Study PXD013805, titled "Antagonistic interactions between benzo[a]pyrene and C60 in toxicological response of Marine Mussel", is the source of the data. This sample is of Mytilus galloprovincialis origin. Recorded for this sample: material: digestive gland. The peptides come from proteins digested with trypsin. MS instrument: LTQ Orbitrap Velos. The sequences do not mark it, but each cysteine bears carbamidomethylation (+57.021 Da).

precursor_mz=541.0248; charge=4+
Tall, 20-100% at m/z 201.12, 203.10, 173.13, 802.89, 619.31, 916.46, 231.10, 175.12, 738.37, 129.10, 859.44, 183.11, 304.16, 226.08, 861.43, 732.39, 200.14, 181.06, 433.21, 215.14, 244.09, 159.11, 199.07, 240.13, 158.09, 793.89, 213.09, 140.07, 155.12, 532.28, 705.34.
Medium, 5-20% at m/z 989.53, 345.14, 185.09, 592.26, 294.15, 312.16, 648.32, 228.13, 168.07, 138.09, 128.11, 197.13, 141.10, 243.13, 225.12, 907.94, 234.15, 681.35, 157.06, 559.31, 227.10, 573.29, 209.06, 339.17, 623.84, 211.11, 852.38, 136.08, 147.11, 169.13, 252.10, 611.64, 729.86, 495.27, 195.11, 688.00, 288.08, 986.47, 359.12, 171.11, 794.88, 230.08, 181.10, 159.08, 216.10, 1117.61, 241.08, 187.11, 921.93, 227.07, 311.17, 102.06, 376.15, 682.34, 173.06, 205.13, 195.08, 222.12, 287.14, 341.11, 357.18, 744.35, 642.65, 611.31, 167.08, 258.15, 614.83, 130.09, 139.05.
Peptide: VTENLENDEKKELSVEER
Conf.: confident, 99%
Modified residues: none; Molecular formula: C89H149N25O37; Theoretical neutral mass: 2160.0546 Da; Share of listed intensity explained: 70%; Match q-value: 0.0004; From protein: 14-3-3 protein epsilon (MGAL_10B073787, A0A8B6CCD5); Residues: 32-49; Observed mass: 2160.070 Da; Order not fixed by the main ion series: none
Annotated peaks: imm E 102.06 | y1-NH3 158.09 | int(SV-CO) 159.11 | a2 173.13 | y1 175.12 | b2-H2O 183.11 | int(SV) 187.11 | int(NL-CO) 200.14 | b2 201.12 | int(TE-CO) 203.10 | int(TE-H2O) 213.09 | int(LE-CO) 215.14 | int(EN-CO) 216.10 | int(LE-H2O) 225.12 | int(EN-H2O) 226.08 | int(NL) 228.13 | int(ND) 230.08 | int(TE) 231.10 | int(EK-H2O) 240.13 | int(LE) 243.13 | int(EN) 244.09 | int(EK) 258.15 | y2-NH3 287.14 | y2 304.16 | b3-H2O 312.16 | int(ENL-H2O) 339.17 | int(END-H2O) 341.11 | int(TEN) 345.14 | int(ENL) 357.18 | int(END) 359.12 | y3 433.21 | y8++ 495.27 | y4 532.28 | y9++ 559.31 | y14+++ 573.29 | y15+++ 611.31 | y15+++ 13C 611.64 | y10-H2O++ 614.83 | y5 619.31 | y10++ 623.84 | y11++ 681.35 | y17+++ 688.00 | y12-NH3++ 729.86 | y6 732.39 | y12++ 738.37 | y13-H2O++ 793.89 | y13++ 802.89 | y14++ 859.44 | y7 861.43 | y15-NH3++ 907.94 | y15++ 916.46 | y8 989.53